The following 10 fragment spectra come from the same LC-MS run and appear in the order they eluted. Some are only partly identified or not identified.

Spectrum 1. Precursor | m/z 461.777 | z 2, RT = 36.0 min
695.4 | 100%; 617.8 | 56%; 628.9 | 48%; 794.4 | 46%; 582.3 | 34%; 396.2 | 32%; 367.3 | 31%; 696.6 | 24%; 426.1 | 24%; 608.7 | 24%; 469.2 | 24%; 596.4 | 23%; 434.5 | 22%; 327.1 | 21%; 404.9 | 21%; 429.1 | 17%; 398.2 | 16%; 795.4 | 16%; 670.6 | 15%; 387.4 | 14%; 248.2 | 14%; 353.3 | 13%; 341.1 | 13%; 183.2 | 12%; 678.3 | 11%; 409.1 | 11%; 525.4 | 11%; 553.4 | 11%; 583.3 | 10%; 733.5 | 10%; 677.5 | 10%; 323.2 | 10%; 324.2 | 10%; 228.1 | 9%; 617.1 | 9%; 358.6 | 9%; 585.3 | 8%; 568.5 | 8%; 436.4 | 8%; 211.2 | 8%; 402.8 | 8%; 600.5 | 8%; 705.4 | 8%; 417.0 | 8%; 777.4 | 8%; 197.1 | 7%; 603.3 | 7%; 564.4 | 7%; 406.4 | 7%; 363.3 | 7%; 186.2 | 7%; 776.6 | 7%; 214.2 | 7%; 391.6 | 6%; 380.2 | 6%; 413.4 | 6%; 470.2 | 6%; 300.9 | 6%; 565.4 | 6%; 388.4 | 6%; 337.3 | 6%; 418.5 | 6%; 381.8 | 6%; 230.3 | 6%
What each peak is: y7+ = 695.4, y8+ = 794.4, y6+ = 582.3, b7++ = 367.3, y7+ iso1 = 696.6, y5+ = 469.2, b6+ = 596.4, y3+ = 327.1, y4+ = 398.2, y8+ iso1 = 795.4, b3+ = 341.1, y7-NH3+ = 678.3, b5+ = 525.4, y6+ iso1 = 583.3, b7+ = 733.5, b3-H2O+ = 323.2, b2+ = 228.1, b2-NH3+ = 211.2, y8-NH3+ = 777.4, y4-H2O+ = 380.2, y5+ iso1 = 470.2
Top candidate: KVLIAAHGN
Certainty: confident, 99%
Backbone bonds with an ion: 7 of 8 | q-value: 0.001 | Protein: Phosphoglycerate mutase (gpm1, P36623) | Organism: Schizosaccharomyces pombe

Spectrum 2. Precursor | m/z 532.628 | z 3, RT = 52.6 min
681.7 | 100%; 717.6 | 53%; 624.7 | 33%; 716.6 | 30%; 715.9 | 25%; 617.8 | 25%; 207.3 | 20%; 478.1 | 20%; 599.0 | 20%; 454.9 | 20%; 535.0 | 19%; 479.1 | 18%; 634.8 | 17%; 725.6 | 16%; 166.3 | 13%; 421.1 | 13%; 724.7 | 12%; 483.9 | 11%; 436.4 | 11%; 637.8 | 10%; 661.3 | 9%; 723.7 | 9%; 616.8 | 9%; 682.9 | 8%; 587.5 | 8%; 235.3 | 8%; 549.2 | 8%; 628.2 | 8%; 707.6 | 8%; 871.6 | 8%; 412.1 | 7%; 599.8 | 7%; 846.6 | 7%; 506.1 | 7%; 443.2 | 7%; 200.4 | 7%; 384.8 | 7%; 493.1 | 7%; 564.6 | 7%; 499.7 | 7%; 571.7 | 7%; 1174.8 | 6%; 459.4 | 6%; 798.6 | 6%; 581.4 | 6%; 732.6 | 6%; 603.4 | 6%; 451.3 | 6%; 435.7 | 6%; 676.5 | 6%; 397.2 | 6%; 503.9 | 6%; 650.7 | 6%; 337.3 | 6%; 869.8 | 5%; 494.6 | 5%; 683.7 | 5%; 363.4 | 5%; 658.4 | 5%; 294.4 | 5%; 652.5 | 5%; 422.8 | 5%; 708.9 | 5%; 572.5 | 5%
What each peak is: y13++ = 681.7, b14++ = 715.9, y11++ = 617.8, a2+ = 207.3, y13+++ = 454.9, y1+ = 166.3, y7++ = 421.1, y4+ = 436.4, b12++ = 616.8, b2+ = 235.3, b7+ = 628.2, b4+ = 363.4, y2+ = 294.4
Top candidate: YAGAHAGKYIKAAKF
Certainty: confident, 99%
Backbone bonds with an ion: 8 of 14 | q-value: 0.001 | Protein: Enolase 1-1 (eno101, P40370) | Organism: Schizosaccharomyces pombe

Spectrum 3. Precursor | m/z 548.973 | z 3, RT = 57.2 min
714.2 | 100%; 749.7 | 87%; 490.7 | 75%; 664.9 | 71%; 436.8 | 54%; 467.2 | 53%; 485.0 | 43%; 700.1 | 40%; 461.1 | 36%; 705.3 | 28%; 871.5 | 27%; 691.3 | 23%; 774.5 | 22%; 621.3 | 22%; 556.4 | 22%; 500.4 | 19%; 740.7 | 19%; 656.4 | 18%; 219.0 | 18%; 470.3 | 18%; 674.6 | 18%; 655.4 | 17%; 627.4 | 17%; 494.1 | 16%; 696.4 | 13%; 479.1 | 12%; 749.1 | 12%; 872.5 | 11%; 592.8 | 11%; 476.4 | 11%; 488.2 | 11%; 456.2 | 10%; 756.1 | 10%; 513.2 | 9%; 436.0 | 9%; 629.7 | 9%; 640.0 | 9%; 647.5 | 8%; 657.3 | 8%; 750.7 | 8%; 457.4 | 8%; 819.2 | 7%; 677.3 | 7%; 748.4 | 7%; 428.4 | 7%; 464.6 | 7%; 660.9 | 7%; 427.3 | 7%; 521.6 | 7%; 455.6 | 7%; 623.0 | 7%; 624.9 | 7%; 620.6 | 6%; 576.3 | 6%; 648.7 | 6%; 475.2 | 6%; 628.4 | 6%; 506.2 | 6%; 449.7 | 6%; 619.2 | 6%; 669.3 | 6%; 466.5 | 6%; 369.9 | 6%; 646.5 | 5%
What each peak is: b13++ = 714.2, b14++ = 749.7, b7+ = 871.5, y8+ = 774.5, b11++ = 621.3, b8++ = 500.4, y2+ = 219.0, b5+ = 655.4, a5+ = 627.4, b7+ iso1 = 872.5, y5+ or b13+++ = 476.4, y7+ = 646.5
Top candidate: IRKWATN(deam)KLGASVAE
Certainty: probable, 90%
Backbone bonds with an ion: 6 of 14 | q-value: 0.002 | Protein: Triosephosphate isomerase (tpi1, P07669) | Organism: Schizosaccharomyces pombe

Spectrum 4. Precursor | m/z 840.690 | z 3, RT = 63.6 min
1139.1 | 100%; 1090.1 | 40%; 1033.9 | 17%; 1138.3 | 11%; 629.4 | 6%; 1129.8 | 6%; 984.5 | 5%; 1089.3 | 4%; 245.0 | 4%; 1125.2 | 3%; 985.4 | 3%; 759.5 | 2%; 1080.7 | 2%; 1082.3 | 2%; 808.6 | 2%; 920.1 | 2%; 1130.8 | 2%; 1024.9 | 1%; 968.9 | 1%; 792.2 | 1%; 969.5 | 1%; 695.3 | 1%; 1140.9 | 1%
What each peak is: b19++ = 1033.9, b22-H3PO4++ = 1138.3, b21-H2O++ = 1129.8, b19-H3PO4++ = 984.5, y2+ = 245.0, b7+ = 759.5
Top candidate: TAKALHHGDDDAASDT(ph)SYEPLPE
Certainty: unlikely, 30%
Alternatives: TAKALHHGDDDAASDTS(ph)YEPLPE (unlikely, 25%); TAKALHHGDDDAAS(ph)DTSYEPLPE (unlikely, 25%)
Localization is not certain.
Protein: Extragenic suppressor of kinetochore protein 1 (ekc1, O74511) | Organism: Schizosaccharomyces pombe

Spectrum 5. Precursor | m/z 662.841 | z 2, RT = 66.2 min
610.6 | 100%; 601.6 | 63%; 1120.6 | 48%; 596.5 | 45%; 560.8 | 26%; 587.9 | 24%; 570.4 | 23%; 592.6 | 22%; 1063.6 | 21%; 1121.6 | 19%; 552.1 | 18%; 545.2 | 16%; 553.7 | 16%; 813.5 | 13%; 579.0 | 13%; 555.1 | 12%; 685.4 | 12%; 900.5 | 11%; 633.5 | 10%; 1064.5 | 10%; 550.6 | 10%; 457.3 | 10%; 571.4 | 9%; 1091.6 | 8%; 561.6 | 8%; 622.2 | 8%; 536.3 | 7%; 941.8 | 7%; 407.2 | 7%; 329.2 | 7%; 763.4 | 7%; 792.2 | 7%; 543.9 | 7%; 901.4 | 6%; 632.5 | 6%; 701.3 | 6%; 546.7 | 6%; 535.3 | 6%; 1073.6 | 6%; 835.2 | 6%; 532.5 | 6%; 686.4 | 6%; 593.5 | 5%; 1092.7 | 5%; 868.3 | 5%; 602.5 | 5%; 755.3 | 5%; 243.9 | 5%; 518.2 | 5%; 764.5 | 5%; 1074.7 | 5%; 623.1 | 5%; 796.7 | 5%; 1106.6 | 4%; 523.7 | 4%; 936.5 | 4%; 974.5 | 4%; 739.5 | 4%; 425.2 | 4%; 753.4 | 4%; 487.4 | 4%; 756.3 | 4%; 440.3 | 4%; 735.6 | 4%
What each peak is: b11++ = 610.6, b11-H2O++ = 601.6, b10+ = 1120.6, b10++ = 560.8, b5+ = 570.4, b9+ = 1063.6, b10+ iso1 = 1121.6, b7+ = 813.5, b6+ = 685.4, b8+ = 900.5, b9+ iso1 = 1064.5, b4+ = 457.3, b5+ iso1 = 571.4, y10-H2O+ = 1091.6, b3+ = 329.2, b8+ iso1 = 901.4, b6+ iso1 = 686.4, y10-H2O+ iso1 = 1092.7, y8+ = 868.3, y7+ = 755.3, y4+ = 425.2, b4-NH3+ = 440.3
Top candidate: KSIQLDQSYGVS
Certainty: confident, 99%
Backbone bonds with an ion: 9 of 11 | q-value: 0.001 | Protein: Protein vip1 (vip1, P87216) | Organism: Schizosaccharomyces pombe

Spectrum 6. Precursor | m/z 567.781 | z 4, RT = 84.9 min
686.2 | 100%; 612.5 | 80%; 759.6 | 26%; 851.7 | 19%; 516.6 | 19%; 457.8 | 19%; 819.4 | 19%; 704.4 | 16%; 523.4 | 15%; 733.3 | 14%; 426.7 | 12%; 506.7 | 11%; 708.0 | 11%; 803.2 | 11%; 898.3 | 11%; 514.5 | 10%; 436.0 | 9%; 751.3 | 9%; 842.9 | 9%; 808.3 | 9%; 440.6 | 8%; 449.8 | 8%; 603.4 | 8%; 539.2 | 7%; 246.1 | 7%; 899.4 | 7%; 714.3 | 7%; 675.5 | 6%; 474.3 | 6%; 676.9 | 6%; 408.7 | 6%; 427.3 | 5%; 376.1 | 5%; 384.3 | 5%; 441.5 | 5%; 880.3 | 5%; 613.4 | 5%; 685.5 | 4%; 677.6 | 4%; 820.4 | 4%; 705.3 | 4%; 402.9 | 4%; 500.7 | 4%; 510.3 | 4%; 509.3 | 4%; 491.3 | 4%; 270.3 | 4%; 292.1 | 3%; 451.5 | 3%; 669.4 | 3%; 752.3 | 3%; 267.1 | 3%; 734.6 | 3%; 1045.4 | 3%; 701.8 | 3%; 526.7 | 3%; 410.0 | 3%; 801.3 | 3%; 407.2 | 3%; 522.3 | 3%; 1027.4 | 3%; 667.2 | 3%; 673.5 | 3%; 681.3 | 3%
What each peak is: y11++ = 686.2, y10++ = 612.5, y12++ = 759.6, y14++ = 851.7, y11+++ = 457.8, y7+ = 819.4, y6+ = 704.4, b10++ = 523.4, b8-H2O+ or y19+++ = 733.3, y12+++ = 506.7, b19+++ or y18-H2O+++ = 708.0, y13++ = 803.2, b9+ = 898.3, b8+ = 751.3, b9++ = 449.8, y10-H2O++ = 603.4, b9+ iso1 = 899.4, y8++ = 474.3, b8++ = 376.1, b9-H2O+ = 880.3, y7+ iso1 = 820.4, y6+ iso1 = 705.3, b8+ iso1 = 752.3, b10+ = 1045.4, y7-H2O+ = 801.3, b10-H2O+ = 1027.4
Top candidate: AGVHAMPSFFLYKN(deam)GEKIEE
Certainty: probable, 95%
Backbone bonds with an ion: 8 of 19 | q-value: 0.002 | Protein: Thioredoxin-1 (trx1, O14463) | Organism: Schizosaccharomyces pombe

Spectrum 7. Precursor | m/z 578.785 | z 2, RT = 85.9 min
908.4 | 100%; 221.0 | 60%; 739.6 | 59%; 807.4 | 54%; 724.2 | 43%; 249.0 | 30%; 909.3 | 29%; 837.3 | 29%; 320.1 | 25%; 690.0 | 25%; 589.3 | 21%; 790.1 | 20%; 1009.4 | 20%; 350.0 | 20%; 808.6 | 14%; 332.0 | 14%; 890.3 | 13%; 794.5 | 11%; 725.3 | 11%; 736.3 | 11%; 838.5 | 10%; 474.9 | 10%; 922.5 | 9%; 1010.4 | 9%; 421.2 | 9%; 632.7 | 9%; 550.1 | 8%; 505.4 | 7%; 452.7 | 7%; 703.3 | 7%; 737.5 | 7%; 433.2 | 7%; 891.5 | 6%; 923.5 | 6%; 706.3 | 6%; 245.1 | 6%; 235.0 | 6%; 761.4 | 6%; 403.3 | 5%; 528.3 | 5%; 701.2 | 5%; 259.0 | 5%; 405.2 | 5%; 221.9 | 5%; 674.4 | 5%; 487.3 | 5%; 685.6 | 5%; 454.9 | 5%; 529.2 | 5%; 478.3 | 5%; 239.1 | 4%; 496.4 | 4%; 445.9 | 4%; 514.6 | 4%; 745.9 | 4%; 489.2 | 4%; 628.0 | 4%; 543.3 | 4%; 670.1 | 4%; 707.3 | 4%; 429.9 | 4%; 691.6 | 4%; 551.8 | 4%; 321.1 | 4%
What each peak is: y8+ = 908.4, a2+ = 221.0, b7+ = 807.4, y6+ = 724.2, b2+ = 249.0, y8+ iso1 = 909.3, y7+ = 837.3, b3+ = 320.1, b5+ = 589.3, b9+ = 1009.4, y3+ = 350.0, y3-H2O+ = 332.0, y8-H2O+ = 890.3, y6+ iso1 = 725.3, b6+ = 736.3, y7+ iso1 = 838.5, b8+ = 922.5, b9+ iso1 = 1010.4, y4+ = 421.2, y5-H2O+ = 550.1, b4+ = 433.2, y8-H2O+ iso1 = 891.5, b8+ iso1 = 923.5, y6-H2O+ = 706.3, y2+ = 235.0, y9++ = 528.3, a4+ = 405.2
Top candidate: TFAIRFAN(deam)SE
Certainty: confident, 99%
Backbone bonds with an ion: 9 of 9 | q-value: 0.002 | Protein: Ran-specific GTPase-activating protein 1 (sbp1, Q09717) | Organism: Schizosaccharomyces pombe

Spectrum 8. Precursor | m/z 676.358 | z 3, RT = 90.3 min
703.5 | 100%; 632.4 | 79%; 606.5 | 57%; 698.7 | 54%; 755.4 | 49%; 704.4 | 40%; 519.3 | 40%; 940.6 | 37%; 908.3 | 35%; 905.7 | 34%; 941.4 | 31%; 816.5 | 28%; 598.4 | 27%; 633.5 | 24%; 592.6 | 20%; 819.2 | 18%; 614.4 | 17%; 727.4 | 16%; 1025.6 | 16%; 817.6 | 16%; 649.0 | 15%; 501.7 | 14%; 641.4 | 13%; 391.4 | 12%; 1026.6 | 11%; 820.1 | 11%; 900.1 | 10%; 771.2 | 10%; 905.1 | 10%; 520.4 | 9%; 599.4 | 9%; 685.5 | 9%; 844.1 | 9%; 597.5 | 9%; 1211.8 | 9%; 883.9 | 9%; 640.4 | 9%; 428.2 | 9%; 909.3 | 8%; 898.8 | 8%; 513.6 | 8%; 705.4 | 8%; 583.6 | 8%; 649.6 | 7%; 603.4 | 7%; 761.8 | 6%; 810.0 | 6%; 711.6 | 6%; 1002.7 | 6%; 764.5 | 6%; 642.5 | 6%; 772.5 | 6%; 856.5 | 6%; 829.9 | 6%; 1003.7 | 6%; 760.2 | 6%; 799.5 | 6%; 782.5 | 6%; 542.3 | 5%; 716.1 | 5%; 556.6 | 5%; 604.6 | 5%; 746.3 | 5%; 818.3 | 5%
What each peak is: y7+ = 703.5, y6+ = 632.4, b10++ = 606.5, b12++ = 698.7, y7+ iso1 = 704.4, y5+ = 519.3, b17++ = 940.6, y16++ = 908.3, y8+ = 816.5, b5+ = 598.4, y6+ iso1 = 633.5, b14++ = 819.2, y6-H2O+ or y11-H2O++ = 614.4, b9+ = 1025.6, y8+ iso1 = 817.6, y9++ = 501.7, b9+ iso1 = 1026.6, y14-H2O++ = 771.2, b16++ = 905.1, y5+ iso1 = 520.4, b5+ iso1 = 599.4, y7-H2O+ = 685.5, y15++ = 844.1, b10-H2O++ = 597.5, b10+ = 1211.8, b9++ = 513.6, y9+ = 1002.7, b7-H2O+ = 764.5, y8-NH3+ = 799.5, b7+ = 782.5
Top candidate: IVQKEPSGWWLALKN(deam)GAE
Certainty: probable, 95%
Backbone bonds with an ion: 12 of 17 | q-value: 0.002 | Protein: Myosin-1 (myo1, Q9Y7Z8) | Organism: Schizosaccharomyces pombe

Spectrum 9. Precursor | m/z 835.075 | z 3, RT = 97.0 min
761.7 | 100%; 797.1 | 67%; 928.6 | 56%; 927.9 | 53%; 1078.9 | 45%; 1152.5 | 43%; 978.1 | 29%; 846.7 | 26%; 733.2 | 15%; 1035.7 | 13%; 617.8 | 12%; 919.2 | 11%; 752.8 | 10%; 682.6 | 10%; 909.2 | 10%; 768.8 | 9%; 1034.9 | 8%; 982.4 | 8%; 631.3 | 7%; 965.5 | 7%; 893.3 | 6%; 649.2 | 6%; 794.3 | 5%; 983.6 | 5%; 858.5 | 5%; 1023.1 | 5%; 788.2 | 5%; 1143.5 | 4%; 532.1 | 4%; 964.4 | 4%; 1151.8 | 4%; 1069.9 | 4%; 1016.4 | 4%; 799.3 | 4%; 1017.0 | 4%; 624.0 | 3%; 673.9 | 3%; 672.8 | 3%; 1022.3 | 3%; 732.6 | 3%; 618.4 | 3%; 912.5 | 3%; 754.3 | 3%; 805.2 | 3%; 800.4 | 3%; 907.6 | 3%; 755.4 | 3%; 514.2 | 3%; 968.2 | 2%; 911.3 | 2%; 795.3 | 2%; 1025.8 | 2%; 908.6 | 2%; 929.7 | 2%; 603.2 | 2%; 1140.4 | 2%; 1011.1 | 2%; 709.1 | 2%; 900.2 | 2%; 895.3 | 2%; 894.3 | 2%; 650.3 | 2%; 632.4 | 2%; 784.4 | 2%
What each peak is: y14++ = 761.7, y15++ = 797.1, y17++ = 927.9, y20++ or b20++ = 1078.9, y21++ = 1152.5, y16++ = 846.7, y13++ = 733.2, y11++ = 617.8, y17-H2O++ = 919.2, y14-H2O++ or y14-NH3++ = 752.8, y12++ = 682.6, y21+++ = 768.8, y19++ = 1034.9, b9+ = 982.4, b6-H2O+ = 631.3, b6+ = 649.2, b9+ iso1 = 983.6, b8+ = 911.3, b6+ iso1 = 650.3, b6-H2O+ iso1 = 632.4
Top candidate: SLFSDVYVAGTEPAYARGRN(deam)SLE
Certainty: likely, 75%

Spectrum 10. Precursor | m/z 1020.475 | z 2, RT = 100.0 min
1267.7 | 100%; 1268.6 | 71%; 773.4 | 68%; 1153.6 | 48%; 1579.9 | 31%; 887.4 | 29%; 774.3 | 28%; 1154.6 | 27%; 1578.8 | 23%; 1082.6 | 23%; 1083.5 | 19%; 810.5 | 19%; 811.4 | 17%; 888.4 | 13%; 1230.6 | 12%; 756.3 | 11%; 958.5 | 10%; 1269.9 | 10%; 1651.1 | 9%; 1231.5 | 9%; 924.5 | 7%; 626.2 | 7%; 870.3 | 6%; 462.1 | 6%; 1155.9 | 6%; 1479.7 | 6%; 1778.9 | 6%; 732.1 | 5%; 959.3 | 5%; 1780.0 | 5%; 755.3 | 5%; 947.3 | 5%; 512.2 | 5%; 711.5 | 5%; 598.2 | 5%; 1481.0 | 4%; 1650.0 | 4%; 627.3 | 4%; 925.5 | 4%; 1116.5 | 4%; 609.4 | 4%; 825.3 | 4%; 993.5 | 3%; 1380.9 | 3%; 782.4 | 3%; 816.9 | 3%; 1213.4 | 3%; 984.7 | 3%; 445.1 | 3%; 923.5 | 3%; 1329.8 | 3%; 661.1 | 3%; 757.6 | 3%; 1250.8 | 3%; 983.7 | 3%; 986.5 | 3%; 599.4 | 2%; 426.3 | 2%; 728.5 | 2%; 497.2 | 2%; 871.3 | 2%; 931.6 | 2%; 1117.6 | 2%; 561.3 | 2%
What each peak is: b12+ = 1267.7, b12+ iso1 = 1268.6, y7+ = 773.4, b11+ = 1153.6, y8+ = 887.4, y7+ iso1 = 774.3, b11+ iso1 = 1154.6, b15+ = 1578.8, b10+ = 1082.6, b10+ iso1 = 1083.5, b7+ = 810.5, y8+ iso1 = 888.4, y12+ = 1230.6, y7-NH3+ = 756.3, y9+ = 958.5, y12+ iso1 = 1231.5, b8+ = 924.5, y4+ = 462.1, b14+ = 1479.7, b17+ = 1778.9, y9+ iso1 = 959.3, b17+ iso1 = 1780.0, y7-H2O+ = 755.3, b6+ = 711.5, b5+ = 598.2, b16+ = 1650.0, b8+ iso1 = 925.5, y11+ = 1116.5, b9-H2O+ = 993.5, y12-NH3+ = 1213.4, y4-NH3+ = 445.1, b12-NH3+ = 1250.8, b5+ iso1 = 599.4, b3+ = 426.3, y11+ iso1 = 1117.6, y5+ = 561.3
Top candidate: (+26)-RGWGDLVNSAANPDVAENE
Certainty: likely, 80%

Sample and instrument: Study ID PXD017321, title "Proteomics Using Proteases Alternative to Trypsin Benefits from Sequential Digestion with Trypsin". The sample is from Schizosaccharomyces pombe OY26. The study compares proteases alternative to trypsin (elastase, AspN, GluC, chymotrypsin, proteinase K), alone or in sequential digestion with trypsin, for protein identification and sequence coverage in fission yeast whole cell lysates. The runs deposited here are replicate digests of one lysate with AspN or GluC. Recorded for this sample: strain: oy26; material: whole cell lysate; extract: in-gel digest with GluC. Protease used: Glu-C. The peptide ions were fragmented by CID; the mass spectrometer was LTQ Orbitrap Elite. Fragments were measured at unit resolution, so match them within 0.5 m/z.